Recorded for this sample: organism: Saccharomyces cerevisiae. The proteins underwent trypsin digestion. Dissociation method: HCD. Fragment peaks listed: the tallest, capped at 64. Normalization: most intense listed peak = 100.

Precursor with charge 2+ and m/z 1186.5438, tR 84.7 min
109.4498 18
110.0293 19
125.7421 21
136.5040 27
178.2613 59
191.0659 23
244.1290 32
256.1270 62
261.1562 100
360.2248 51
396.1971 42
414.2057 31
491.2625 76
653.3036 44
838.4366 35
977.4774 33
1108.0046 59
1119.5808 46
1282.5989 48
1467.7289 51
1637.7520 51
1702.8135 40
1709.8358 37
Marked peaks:
- 261.1562: y2
- 360.2248: y3
- 491.2625: y4
- 838.4366: y7
- 1119.5808: y10
- 1467.7289: y13
- 256.1270: b3
- 414.2057: b5
- 244.1290: y2-NH3
- 653.3036: b7-H2O
Rank 1: GTPASWASM(+15.99)NAYSGHSFIMVNK [good, 90%]
Mods: oxidation on M9
Elemental formula: C104H154N28O32S2
Monoisotopic mass: 2371.0725 Da
Intensity explained: 53%
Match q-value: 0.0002
Neutral mass: 2371.073 Da
Residues the ladder does not order: G1-P3, A4-S5, W6-M9, N10-Y12, S13-H15, S16-I18, N21-K22